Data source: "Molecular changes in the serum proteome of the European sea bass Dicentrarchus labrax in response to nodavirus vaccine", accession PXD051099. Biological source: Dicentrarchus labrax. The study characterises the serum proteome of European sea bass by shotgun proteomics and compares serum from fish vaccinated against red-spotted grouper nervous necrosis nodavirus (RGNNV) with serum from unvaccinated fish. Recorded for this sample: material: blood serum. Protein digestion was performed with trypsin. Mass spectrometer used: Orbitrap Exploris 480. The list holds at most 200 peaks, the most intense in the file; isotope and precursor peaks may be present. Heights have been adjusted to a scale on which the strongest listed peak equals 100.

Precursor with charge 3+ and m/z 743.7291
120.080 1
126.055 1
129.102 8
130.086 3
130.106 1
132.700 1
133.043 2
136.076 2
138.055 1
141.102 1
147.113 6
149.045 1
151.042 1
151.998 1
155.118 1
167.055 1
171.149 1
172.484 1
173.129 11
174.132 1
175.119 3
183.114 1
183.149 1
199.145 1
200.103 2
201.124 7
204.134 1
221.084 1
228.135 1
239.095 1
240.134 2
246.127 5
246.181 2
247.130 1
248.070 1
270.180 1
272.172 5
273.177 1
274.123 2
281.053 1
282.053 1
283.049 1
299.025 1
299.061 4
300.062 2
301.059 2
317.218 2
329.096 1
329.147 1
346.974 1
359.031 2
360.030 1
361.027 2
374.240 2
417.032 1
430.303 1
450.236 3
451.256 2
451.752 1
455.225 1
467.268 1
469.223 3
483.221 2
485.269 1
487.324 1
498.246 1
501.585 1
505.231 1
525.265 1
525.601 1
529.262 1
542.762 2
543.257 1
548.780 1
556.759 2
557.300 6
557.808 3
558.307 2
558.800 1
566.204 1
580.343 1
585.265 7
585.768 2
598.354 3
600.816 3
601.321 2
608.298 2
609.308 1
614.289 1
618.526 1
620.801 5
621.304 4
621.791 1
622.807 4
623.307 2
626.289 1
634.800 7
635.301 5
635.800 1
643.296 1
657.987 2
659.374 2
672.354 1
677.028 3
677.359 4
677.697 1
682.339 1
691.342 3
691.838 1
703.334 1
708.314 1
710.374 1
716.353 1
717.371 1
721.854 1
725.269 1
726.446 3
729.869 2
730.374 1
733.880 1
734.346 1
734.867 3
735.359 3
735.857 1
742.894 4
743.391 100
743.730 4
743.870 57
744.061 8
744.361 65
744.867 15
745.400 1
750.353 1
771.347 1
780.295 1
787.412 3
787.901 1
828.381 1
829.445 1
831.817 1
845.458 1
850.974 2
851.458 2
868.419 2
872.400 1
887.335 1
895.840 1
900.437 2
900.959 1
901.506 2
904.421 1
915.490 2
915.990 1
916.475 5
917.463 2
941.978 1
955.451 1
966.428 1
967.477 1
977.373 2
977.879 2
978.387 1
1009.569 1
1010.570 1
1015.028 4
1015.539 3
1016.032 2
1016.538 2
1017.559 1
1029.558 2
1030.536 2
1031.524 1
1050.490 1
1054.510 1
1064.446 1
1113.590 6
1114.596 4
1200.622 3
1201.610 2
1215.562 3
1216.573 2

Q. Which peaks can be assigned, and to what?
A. y1 = 147.113 | y2 = 246.181 | y3 = 317.218 | y4 = 430.303 | y6 = 659.374 | y8 = 901.506 | y8^2 = 451.256 | y10 = 1113.590 | y10^2 = 557.300 | y11 = 1200.622 | y11^2 = 600.816 | y17^2 = 915.490 | y19^2 = 1015.028 | y19^3 = 677.028 | b2 = 201.124 | b5 = 529.262 | b9 = 916.475 | b10 = 1029.558 | b11^2 = 558.800 | b14^2 = 721.854 | b17^2 = 900.437 | y1-H2O = 129.102 | y1-NH3 = 130.086 | y10-NH3^2 = 548.780 | b2-H2O = 183.114 | a2 = 173.129 | p^3 = 743.730 | internal AQE = 329.147 | internal PDNK = 455.225 | y1-H2O M+1 = 130.106 | a2 M+1 = 174.132 | y11^2 M+1 = 601.321 | y19^3 M+1 = 677.359 | y19^3 M+2 = 677.697 | p^3 M+1 = 744.061 | y17^2 M+1 = 915.990 | y10 M+1 = 1114.596

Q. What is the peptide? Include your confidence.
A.
- TVAQEKSTAISPDNKNDIAVK (almost certain)